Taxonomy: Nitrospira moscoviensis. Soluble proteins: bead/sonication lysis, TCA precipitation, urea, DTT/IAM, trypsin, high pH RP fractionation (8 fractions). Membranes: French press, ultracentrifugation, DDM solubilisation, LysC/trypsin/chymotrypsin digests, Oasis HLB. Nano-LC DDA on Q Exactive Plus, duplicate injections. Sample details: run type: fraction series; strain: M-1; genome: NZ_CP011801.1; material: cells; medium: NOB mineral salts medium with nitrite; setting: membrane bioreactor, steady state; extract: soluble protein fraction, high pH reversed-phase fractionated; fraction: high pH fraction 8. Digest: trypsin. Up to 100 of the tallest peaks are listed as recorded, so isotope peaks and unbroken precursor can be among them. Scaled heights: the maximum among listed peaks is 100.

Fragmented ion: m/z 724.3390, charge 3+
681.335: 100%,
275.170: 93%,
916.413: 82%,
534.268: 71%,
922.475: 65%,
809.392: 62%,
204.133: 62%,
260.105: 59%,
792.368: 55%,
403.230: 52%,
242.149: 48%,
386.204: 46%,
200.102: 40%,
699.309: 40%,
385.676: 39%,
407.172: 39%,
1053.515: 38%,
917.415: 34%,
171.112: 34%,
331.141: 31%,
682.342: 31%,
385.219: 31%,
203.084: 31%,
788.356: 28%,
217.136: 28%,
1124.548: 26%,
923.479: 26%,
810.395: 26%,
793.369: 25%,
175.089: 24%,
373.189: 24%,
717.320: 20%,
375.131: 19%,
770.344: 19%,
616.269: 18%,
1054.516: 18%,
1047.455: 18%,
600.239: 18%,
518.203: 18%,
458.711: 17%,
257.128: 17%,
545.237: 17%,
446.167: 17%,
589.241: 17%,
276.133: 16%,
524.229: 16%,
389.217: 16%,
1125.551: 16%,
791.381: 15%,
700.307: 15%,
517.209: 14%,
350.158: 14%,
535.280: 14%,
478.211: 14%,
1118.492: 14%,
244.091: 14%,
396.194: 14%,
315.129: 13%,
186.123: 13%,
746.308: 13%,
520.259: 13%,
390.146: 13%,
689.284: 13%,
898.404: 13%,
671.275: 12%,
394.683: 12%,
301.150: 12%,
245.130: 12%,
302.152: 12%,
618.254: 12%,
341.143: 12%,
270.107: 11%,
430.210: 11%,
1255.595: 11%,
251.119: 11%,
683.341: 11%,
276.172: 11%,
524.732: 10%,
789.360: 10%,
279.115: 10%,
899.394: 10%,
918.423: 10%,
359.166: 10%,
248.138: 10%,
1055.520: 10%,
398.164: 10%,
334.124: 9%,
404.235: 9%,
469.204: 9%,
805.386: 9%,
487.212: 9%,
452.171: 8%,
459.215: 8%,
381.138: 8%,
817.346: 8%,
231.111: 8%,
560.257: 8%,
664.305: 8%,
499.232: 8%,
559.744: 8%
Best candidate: VAMQDATAQMAMLQFMQAGK
Confidence: 99%
Chemical formula: C91H151N25O28S4 | Bond coverage: 16 of 19 | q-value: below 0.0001 | From protein: Aconitate hydratase A (acnA, A0A0K2G845) | Observed mass: 2169.995 Da | Order not shown by the fragments: V1-A2, M3-Q4, G19-K20
Fragment assignments:
y6: 681.335
y3: 275.170
b9: 916.413
y5: 534.268
y8: 922.475
y7: 809.392
y2: 204.133
internal MQ: 260.105
y7-NH3: 792.368
y4: 403.230
internal LQ: 242.149
y4-NH3: 386.204
internal AQ: 200.102
b7-H2O: 699.309
internal QFM: 407.172
y9: 1053.515
b9 13C: 917.415
b2: 171.112
internal AMQ: 331.141
y6 13C: 682.342
y4-H2O: 385.219
internal AM: 203.084
b8: 788.356
internal ML-CO: 217.136
y10: 1124.548
y8 13C: 923.479
y7 13C: 810.395
y7-NH3 13C: 793.369
internal AM-CO: 175.089
internal MLQ: 373.189
b7: 717.320
internal MQD: 375.131
b8-H2O: 770.344
b6: 616.269
y9 13C: 1054.516
b10: 1047.455
b5: 545.237
internal AMQD: 446.167
internal QF: 276.133
internal LQF: 389.217
y10 13C: 1125.551
b7-H2O 13C: 700.307
internal FMQA: 478.211
b11: 1118.492
internal QD: 244.091
internal QDA: 315.129
y2-H2O: 186.123
internal MLQF: 520.259
b9-H2O: 898.404
internal TAQ: 301.150
internal ML: 245.130
b4: 430.210
y11: 1255.595
internal FM-CO: 251.119
y6 13C2: 683.341
y3 13C: 276.172
b8 13C: 789.360
internal FM: 279.115
b9-NH3: 899.394
b9 13C2: 918.423
internal QF-CO: 248.138
y9 13C2: 1055.520
internal MAM: 334.124
y4 13C: 404.235
y6-NH3: 664.305